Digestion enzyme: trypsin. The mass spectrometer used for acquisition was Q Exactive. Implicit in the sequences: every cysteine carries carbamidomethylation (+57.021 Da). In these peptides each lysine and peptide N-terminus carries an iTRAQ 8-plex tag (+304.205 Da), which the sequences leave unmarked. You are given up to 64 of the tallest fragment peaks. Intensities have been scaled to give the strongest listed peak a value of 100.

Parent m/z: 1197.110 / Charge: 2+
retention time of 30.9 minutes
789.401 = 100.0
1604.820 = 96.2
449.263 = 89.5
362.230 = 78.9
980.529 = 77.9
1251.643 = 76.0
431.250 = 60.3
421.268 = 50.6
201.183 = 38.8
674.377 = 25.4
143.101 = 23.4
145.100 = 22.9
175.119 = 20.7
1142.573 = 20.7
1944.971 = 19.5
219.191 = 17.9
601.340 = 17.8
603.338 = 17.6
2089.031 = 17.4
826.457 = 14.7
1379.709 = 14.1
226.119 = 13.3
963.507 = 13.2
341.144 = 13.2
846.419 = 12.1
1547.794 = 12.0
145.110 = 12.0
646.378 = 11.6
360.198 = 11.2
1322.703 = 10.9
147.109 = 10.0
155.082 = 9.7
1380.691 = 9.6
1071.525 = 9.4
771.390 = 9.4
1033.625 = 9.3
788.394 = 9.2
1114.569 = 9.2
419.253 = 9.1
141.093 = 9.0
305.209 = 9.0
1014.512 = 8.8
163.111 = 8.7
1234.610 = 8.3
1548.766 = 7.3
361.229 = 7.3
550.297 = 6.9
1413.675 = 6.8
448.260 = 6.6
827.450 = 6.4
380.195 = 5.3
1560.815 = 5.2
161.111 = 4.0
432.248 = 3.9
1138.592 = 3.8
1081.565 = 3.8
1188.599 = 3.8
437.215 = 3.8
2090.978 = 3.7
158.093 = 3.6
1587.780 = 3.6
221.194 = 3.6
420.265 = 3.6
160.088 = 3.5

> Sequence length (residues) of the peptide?
Its length is 24 residues.

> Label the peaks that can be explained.
y1 +R 175.119, y3 +GQ 360.198, y6 +GIA 601.340, y8 +PQ 826.457, y10 +PG 980.529, y11 +T 1081.565, y12 +G 1138.592, y13 +P(ox) 1251.643, y14 +A 1322.703, y15 +G 1379.709, y17 +PA 1547.794, y18 +G 1604.820, y22 1944.971, b1 +G 362.230, b2 +S 449.263, b4 +PG 603.338, b5 +A 674.377, b6 +D 789.401, b7 +G 846.419, b9 +PA 1014.512, b10 +G 1071.525, b11 +A 1142.573, b14 +P(ox)GT 1413.675, y1-NH3 158.093, y10-NH3 963.507, y13-NH3 1234.610, y18-NH3 1587.780, b2-H2O 431.250, b6-H2O 771.390, a2 421.268, a5 646.378, prec-NH3^2 1188.599, int PG 155.082, int PQ 226.119, int PGAD 341.144, int PGPQ 380.195, int PGPQG 437.215, int PGPQGI 550.297

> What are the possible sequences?
GSPGADGPAGAP(ox)GTPGPQGIAGQR, 90%

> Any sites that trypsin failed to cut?
Count: 0.